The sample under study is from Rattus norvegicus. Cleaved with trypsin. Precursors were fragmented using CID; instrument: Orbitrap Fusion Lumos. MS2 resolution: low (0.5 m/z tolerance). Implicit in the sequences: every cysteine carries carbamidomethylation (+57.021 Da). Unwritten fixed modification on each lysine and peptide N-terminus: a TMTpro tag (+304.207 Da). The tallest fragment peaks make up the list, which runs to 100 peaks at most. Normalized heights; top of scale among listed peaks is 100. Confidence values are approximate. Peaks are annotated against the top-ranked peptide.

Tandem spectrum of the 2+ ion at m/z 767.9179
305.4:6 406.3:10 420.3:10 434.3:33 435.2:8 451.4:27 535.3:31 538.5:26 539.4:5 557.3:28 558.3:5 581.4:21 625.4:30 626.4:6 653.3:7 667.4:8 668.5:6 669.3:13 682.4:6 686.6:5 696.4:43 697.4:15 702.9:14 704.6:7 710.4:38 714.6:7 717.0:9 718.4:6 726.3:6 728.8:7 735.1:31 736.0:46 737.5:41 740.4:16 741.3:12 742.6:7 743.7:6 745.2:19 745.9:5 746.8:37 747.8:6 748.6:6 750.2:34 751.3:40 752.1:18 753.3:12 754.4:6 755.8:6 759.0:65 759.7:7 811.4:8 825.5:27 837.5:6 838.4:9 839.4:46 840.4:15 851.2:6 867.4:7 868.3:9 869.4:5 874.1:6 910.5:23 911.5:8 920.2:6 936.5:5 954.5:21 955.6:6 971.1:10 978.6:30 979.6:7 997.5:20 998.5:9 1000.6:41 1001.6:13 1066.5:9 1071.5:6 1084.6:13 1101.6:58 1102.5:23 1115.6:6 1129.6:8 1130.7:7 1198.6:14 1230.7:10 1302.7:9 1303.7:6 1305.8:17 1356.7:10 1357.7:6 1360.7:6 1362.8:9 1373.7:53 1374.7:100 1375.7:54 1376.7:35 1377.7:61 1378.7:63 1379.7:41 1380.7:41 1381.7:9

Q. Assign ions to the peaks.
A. 451.4 = y1 +K; 538.5 = y2 +S; 625.4 = y3 +S; 696.4 = y4 +A; 825.5 = y5 +E; 954.5 = y6 +E; 1101.6 = y7 +F; 434.3 = b1 +E; 581.4 = b2 +F; 710.4 = b3 +E; 839.4 = b4 +E; 910.5 = b5 +A; 997.5 = b6 +S; 1084.6 = b7 +S; 936.5 = y6-H2O; 1066.5 = b7-H2O; 406.3 = a1; 682.4 = a3; 759.0 = precursor-H2O^2+; 435.2 = b1 M+1; 539.4 = y2 M+1; 626.4 = y3 M+1; 697.4 = y4 M+1; 840.4 = b4 M+1; 911.5 = b5 M+1; 955.6 = y6 M+1; 998.5 = b6 M+1; 1102.5 = y7 M+1

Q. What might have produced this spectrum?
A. {"EFEEASSK": 0.99}

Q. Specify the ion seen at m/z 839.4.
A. The peak at m/z 839.4 is b4: the first 4 residues (EFEE), charge 1+.

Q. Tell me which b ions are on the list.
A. b1, b2, b3, b4, b5, b6 and b7.

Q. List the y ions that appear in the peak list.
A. y1, y2, y3, y4, y5, y6 and y7.

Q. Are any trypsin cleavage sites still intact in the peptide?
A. No, none.